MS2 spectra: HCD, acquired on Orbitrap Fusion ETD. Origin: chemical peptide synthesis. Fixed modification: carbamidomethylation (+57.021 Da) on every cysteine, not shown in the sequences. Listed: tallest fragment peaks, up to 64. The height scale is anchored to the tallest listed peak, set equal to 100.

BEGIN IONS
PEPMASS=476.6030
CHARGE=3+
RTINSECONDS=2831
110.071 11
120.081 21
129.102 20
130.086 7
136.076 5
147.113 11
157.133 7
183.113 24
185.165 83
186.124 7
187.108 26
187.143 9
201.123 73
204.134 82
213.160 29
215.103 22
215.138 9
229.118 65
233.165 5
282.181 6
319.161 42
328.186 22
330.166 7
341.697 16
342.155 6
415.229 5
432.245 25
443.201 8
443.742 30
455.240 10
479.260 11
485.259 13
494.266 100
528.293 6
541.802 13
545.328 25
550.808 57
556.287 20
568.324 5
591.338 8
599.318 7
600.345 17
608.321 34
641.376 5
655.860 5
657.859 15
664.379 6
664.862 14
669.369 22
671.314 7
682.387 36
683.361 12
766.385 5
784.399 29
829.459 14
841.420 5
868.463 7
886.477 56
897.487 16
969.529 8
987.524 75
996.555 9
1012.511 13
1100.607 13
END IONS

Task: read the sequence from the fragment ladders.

Charge 3+ and m/z 476.6030 put the neutral mass of the precursor at 1426.787 Da.

y series from the C-terminal end, starting value H2O + H+ (19.018):
y1 147.113: +128.095 = K
y2 204.134: +57.021 = G
y3 319.161: +115.027 = D
y4 432.245: +113.084 = L/I
y5 545.328: +113.083 = L/I
y6 682.387: +137.059 = H
y7 829.459: +147.072 = F
y8 886.477: +57.018 = G
y9 987.524: +101.047 = T
y10 1100.607: +113.083 = L/I
Remainder from the last y ion to MH+: 327.19 = a gap (residues unknown)

b fragments, read from the N-terminus, starting with one proton (1.007):
b2 229.118: +228.111 = a gap that fits D + L/I, or E + V, or M + P (order open)
b3 328.186: +99.068 = V
b? 996.555: +668.369 = a gap (residues unknown)

So far the sequence reads <228.111>VLTGFHLLDGK, with masses in place of the unread parts. L stands for leucine or isoleucine, which have the same mass.

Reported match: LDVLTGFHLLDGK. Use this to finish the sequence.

228.111 Da is LD, whose residues add up to 228.111.
The whole peptide comes to 1426.782 Da, against 1426.787 measured.

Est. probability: 99%
Fragment annotation:
ion	m/z
imm. H	110.071
imm. F	120.081
y1-H2O	129.102
y1-NH3	130.086
y1	147.113
internal-VL-CO	185.165
y2-H2O	186.124
y2-NH3	187.108
internal-LT-CO	187.143
a2	201.123
y2	204.134
internal-VL	213.160
internal-DV	215.103
internal-LT	215.138
b2	229.118
y3	319.161
b3	328.186
y6(2+)	341.697
internal-GFH	342.155
y7(2+)	415.229
y4	432.245
internal-TGFH	443.201
y8(2+)	443.742
internal-GFHL	455.240
internal-HLLD	479.260
y9-H2O(2+)	485.259
y9(2+)	494.266
y10-H2O(2+)	541.802
y5	545.328
y10(2+)	550.808
y11-H2O(2+)	591.338
y11(2+)	600.345
y12(2+)	657.859
y6-H2O	664.379
y6	682.387
y7	829.459
y8-H2O	868.463
y8	886.477
y9	987.524
b9	996.555
y10	1100.607